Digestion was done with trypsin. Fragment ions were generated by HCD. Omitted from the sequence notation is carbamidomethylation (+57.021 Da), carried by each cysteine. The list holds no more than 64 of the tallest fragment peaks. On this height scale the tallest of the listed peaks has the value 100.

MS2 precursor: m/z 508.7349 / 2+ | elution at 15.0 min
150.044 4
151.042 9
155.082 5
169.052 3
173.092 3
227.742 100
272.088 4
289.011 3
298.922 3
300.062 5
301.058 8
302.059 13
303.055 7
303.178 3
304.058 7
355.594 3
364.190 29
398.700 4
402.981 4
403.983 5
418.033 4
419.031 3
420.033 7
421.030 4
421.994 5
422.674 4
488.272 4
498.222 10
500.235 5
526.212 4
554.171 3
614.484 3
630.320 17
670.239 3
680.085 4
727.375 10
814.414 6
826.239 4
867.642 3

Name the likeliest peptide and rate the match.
{"DSSPPTEQR": "very strong, 98%"}

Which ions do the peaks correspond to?
272.088 b3-H2O
303.178 y2
364.190 y6++
398.700 y7-H2O++
630.320 y5
727.375 y6
814.414 y7

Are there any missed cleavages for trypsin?
No, none.